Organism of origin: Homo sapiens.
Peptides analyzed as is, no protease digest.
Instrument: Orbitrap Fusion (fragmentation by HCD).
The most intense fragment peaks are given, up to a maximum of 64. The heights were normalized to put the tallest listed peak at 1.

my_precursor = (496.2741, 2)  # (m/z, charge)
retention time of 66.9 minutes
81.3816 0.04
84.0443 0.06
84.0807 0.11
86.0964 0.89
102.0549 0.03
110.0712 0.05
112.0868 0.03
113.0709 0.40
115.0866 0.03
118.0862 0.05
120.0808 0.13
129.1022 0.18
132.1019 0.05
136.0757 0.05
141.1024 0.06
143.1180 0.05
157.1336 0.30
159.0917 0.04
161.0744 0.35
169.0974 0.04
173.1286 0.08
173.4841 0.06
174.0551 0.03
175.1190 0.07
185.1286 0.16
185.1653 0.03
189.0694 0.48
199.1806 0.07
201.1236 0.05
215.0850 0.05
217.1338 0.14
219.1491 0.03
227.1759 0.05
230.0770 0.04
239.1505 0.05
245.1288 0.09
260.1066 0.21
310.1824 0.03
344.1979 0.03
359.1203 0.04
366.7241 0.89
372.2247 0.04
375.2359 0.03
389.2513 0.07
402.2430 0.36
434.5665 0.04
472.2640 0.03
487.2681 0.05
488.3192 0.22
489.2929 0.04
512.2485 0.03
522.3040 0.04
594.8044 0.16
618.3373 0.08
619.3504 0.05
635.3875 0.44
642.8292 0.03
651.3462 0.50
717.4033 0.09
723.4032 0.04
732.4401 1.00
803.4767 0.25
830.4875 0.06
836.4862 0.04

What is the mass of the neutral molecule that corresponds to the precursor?
990.534 Da [(m/z − 1.00728) × 2].

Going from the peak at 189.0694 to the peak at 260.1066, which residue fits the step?
The gap equals 71.0372 and corresponds to alanine (A), which has a residue mass of 71.0371.

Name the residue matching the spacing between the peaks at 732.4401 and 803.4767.
Gap of 71.0366 observed, consistent with residue mass 71.0371 for alanine (A).

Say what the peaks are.
y1+ 132.10
y3+ 389.25
y4+ 488.32
y5+ 635.39
y6+ 732.44
y6++ 366.72
y7+ 803.48
y7++ 402.24
b2+ 189.07
b3+ 260.11
y3-NH3+ 372.22
a2+ 161.07
precursor-H2O++ 487.27
internal-AP-CO 141.10
internal-AP 169.10
internal-PF-CO 217.13
internal-PF 245.13
internal-PFV 344.20
Imm-L/I 86.10
Imm-R-NH3 112.09
Imm-F 120.08

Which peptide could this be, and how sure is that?
GMAPFVRTL 99%